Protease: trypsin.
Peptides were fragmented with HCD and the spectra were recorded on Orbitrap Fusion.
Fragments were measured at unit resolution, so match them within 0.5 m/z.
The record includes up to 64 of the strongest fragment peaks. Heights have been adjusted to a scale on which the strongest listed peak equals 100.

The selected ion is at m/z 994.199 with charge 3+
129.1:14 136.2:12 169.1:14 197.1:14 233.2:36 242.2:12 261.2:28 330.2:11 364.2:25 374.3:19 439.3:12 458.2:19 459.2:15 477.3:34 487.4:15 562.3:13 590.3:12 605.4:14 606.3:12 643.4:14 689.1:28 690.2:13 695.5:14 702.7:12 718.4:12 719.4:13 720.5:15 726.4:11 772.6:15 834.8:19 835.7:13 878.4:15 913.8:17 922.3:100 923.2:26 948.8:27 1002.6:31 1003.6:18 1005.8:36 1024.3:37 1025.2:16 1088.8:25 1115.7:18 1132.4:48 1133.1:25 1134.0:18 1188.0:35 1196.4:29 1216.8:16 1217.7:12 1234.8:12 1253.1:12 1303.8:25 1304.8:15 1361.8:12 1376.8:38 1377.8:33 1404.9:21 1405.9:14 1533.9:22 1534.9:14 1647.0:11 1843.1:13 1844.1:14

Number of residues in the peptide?
Length: 27 residues.

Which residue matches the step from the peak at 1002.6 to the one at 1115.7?
With a residue mass of 113.1, leucine or isoleucine (L/I) matches the gap of 113.1.

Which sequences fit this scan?
IFTDLQSEGFPVIETSTLTEEGVIKVK
Probability correct: 0.99

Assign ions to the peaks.
mz,ion
374.3,y3
487.4,y4
643.4,y6
772.6,y7
1002.6,y9
1115.7,y10
1216.8,y11
1303.8,y12
1404.9,y13
1533.9,y14
1647.0,y15
1843.1,y17
922.3,y17^2+
1024.3,y19^2+
1088.8,y20^2+
726.4,y20^3+
1132.4,y21^2+
1196.4,y22^2+
1253.1,y23^2+
261.2,b2
477.3,b4
590.3,b5
718.4,b6
129.1,y1-H2O
233.2,a2
1003.6,y9 isotope
1217.7,y11 isotope
1304.8,y12 isotope
1405.9,y13 isotope
1534.9,y14 isotope
1844.1,y17 isotope

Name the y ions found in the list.
y3, y4, y6, y7, y9, y10, y11, y12, y13, y14, y15, y17, y19, y20, y21, y22 and y23.

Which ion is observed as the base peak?
m/z 922.3 corresponds to y17^2+, i.e. the last 17 residues (PVIETSTLTEEGVIKVK), charge 2+.